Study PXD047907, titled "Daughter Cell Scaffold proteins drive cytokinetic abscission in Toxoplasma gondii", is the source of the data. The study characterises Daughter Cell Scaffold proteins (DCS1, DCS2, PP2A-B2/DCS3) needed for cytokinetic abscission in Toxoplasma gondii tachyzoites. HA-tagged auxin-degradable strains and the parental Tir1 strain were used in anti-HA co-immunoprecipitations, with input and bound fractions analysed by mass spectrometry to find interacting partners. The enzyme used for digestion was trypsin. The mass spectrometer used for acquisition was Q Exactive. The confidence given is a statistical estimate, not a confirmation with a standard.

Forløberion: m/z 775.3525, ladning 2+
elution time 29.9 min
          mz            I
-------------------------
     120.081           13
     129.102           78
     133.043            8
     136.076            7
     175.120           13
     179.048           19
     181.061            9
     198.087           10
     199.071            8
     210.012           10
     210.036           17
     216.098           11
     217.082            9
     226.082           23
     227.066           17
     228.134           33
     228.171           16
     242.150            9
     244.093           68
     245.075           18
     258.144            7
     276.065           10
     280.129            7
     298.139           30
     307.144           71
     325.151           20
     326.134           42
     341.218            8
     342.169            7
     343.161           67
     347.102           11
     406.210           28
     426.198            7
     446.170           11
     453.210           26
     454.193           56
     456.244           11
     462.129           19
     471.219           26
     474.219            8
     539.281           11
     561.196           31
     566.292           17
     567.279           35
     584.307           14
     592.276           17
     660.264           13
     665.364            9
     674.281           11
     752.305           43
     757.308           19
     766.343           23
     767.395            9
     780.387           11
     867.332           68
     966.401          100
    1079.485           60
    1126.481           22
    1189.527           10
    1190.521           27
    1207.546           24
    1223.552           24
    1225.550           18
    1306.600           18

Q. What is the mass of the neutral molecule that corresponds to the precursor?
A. The calculation (m/z − 1.00728) × 2 returns 1548.690 Da.

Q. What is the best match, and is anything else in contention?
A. QDVQIVDC[Carbamidomethyl]GEVKC[Carbamidomethyl]
Confidence: firm, 99%

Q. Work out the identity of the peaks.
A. 133.043 [C(cam) immonium], 179.048 [y1], 216.098 [a2], 226.082 [b2-18], 227.066 [b2-17], 228.134 [VQ internal], 228.171 [VK internal], 242.150 [QI internal], 244.093 [b2], 276.065 [DC[Carbamidomethyl] internal], 307.144 [y2], 325.151 [b3-18], 326.134 [b3-17], 341.218 [VQI internal], 343.161 [b3], 347.102 [C[Carbamidomethyl]GE internal], 406.210 [y3], 446.170 [C[Carbamidomethyl]GEV internal], 453.210 [b4-18], 454.193 [b4-17], 456.244 [DVQI internal], 462.129 [DC[Carbamidomethyl]GE internal], 471.219 [b4], 566.292 [b5-18], 567.279 [b5-17], 584.307 [b5], 592.276 [y5], 665.364 [b6-18], 752.305 [y6], 766.343 [prec-18^2], 780.387 [b7-18], 867.332 [y7], 966.401 [y8], 1079.485 [y9], 1126.481 [b10-18], 1189.527 [y10-18], 1190.521 [y10-17], 1207.546 [y10], 1225.550 [b11-18], 1306.600 [y11]